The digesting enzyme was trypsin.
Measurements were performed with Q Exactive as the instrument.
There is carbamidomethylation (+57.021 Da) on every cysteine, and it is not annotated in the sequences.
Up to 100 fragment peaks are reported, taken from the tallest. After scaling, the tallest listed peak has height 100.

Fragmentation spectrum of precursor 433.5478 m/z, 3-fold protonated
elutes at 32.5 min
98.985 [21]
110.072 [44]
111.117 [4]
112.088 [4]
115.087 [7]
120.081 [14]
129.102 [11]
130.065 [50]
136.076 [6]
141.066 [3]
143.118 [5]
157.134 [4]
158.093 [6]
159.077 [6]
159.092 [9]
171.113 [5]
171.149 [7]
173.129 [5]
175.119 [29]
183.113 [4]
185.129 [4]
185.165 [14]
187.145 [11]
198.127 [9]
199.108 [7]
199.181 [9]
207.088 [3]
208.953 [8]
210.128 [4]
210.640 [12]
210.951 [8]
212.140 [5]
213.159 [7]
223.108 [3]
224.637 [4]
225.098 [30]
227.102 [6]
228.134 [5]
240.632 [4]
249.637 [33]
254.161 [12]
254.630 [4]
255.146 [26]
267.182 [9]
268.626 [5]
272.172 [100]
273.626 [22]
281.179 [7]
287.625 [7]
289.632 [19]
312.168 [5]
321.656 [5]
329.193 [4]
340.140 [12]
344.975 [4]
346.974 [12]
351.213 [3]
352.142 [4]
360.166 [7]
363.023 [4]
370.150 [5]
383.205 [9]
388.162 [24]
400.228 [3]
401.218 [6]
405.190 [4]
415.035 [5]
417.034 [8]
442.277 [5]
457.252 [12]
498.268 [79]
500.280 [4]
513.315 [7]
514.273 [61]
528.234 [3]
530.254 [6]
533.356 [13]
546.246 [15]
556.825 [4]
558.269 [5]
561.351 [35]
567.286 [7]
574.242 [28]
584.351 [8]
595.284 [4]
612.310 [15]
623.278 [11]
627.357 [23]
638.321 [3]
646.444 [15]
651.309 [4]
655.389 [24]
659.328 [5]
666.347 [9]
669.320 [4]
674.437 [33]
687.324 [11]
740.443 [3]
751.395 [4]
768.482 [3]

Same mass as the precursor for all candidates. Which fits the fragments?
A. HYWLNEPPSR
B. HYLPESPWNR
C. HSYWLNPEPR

HSYWLNPEPR, labeled C. b and y ions with a match: 1 for A, 2 for B and 11 for C.

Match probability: 0.99
Fragment matches: 110.072 (H immonium), 112.088 (R-NH3 immonium), 136.076 (Y immonium), 158.093 (y1-NH3), 159.092 (W immonium), 175.119 (y1), 207.088 (b2-H2O), 225.098 (b2), 240.632 (y4-H2O^2), 249.637 (y4^2), 254.161 (y2-H2O), 255.146 (y2-NH3), 272.172 (y2), 287.625 (b4^2), 360.166 (a3), 370.150 (b3-H2O), 383.205 (y3-H2O), 388.162 (b3), 401.218 (y3), 498.268 (y4), 546.246 (a4), 574.242 (b4), 595.284 (y5-NH3), 612.310 (y5), 659.328 (a5), 669.320 (b5-H2O), 687.324 (b5)